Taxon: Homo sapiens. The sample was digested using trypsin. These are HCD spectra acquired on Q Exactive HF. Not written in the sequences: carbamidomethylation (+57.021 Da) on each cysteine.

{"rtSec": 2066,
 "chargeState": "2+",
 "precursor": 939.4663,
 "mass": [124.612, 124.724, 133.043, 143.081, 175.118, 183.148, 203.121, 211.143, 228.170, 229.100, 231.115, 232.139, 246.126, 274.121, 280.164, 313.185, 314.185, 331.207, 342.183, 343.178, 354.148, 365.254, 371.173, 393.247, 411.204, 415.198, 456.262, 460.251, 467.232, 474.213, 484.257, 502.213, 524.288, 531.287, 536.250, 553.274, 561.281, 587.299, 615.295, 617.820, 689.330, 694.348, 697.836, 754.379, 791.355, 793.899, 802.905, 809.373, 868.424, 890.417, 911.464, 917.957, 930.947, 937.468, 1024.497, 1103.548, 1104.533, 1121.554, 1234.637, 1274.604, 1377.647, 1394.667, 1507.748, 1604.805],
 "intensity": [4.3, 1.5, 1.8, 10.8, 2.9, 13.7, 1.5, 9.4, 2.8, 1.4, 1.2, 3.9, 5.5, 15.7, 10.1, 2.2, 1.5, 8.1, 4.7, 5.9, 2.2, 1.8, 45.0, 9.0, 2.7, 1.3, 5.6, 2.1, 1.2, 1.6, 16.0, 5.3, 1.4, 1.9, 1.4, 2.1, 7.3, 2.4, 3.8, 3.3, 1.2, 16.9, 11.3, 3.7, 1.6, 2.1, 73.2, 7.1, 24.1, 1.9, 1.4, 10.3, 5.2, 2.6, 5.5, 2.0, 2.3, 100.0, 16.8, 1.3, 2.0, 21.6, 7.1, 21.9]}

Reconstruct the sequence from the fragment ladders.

The 2+ precursor at m/z 939.4663 corresponds to a neutral mass of 1876.918 Da.

The y ions, taken from the C-terminus, build up from water plus a proton (19.018):
y1 175.118: +156.100 = R
y2 232.139: +57.021 = G
y3 331.207: +99.068 = V
y4 460.251: +129.044 = E
y5 531.287: +71.036 = A
y6 694.348: +163.061 = Y
y7 809.373: +115.025 = D
y8 937.468: +128.095 = K
y9 1024.497: +87.029 = S
y10 1121.554: +97.057 = P
y11 1234.637: +113.083 = L/I
y12 1394.667: +160.030 = C(+57.02)
y13 1507.748: +113.081 = L/I
y14 1604.805: +97.057 = P
Delta mass, final y ion to intact peptide (MH+): 273.12 = a gap consistent with C(+57.02) + L/I, or S + W

b series from the N-terminal end, starting value H+ (1.007):
b? 143.081: +142.074 = maybe A + A
b? 274.121: +131.040 = M
b? 371.173: +97.052 = P
b? 484.257: +113.084 = L/I

Result: <142.074>MPLCLPSKDYAEVGR, incomplete where a mass is shown. Leu and Ile weigh the same, so both are written L.

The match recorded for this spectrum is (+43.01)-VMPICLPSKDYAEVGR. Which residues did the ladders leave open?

142.074: (+43.01)-V, 142.074 by calculation
Total: 1876.918 Da calculated, 1876.918 Da from the precursor.

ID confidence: probable
Interpreted peaks:
- y1, 175.12
- y2, 232.14
- y3, 331.21
- y4, 460.25
- y5, 531.29
- y6, 694.35
- y7, 809.37
- y8, 937.47
- y9, 1024.50
- y10, 1121.55
- y10 2+, 561.28
- y11, 1234.64
- y11 2+, 617.82
- y12, 1394.67
- y12 2+, 697.84
- y13, 1507.75
- y13 2+, 754.38
- y14, 1604.81
- y14 2+, 802.91
- y15 2+, 868.42
- b1, 143.08
- b2, 274.12
- b3, 371.17
- b4, 484.26
- y3-NH3, 314.19
- y10-H2O, 1103.55
- y10-NH3, 1104.53
- y12-NH3, 1377.65
- y12-NH3 2+, 689.33
- y14-H2O 2+, 793.90
- a2, 246.13
- a3, 343.18
- a4, 456.26
- prec-NH3 2+, 930.95
- PI-CO internal, 183.15
- PI internal, 211.14
- MP internal, 229.10
- PSK internal, 313.19
- MPI internal, 342.18
- MPIC internal, 502.21
- imm C(cam), 133.04